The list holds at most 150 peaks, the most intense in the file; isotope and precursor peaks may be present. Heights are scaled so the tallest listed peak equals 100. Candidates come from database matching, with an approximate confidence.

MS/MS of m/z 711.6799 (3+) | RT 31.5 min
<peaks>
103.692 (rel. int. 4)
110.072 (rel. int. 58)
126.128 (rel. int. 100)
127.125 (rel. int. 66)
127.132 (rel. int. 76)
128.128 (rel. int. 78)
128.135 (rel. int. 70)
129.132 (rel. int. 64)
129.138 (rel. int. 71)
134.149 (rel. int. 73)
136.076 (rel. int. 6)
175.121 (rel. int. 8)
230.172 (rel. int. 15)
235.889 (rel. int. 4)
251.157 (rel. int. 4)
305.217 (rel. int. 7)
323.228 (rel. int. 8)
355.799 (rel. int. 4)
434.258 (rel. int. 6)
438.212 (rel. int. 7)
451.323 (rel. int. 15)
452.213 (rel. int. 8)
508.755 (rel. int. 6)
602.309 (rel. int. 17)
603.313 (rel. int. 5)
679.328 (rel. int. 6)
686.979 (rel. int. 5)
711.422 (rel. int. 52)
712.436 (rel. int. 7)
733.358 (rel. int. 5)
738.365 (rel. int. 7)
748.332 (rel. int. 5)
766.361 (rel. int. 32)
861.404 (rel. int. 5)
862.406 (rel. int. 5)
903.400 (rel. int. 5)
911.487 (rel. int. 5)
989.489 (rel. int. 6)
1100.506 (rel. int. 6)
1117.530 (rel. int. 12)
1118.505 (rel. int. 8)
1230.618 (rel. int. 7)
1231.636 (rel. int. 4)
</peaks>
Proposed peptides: {"(tmtpro)-SDDGSHLQQQMPWGSR": 0.99}
PTMs: a TMTpro tag on the N-terminus
Molecular formula: C83[13C]7H138N26[15N]2O30S
Calculated monoisotopic mass: 2132.0030 Da
Precursor mass error: +7.0 ppm
Share of listed intensity explained: 82%
Bonds covered: 8 of 15
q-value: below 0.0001
Stretches of unproven order: S1-G4, P12-S15
Fragment annotation:
110.072  Imm-H
126.128  reporter ion
127.125  reporter ion
127.132  reporter ion
128.128  reporter ion
128.135  reporter ion
129.132  reporter ion
129.138  reporter ion
134.149  reporter ion
175.121  y1
305.217  tag ion
452.213  b6++
508.755  b7++
602.309  y5
603.313  y5 isotope
679.328  b4
733.358  y6
738.365  a5
766.361  b5
861.404  y7
862.406  y7 isotope
1100.506  y9-NH3
1117.530  y9
1230.618  y10

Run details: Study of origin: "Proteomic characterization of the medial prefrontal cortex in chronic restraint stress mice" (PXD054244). The sample originates from Mus musculus. Recorded for this sample: material: medial prefrontal cortex. Digestion enzyme: trypsin. Recorded on Orbitrap Fusion Lumos.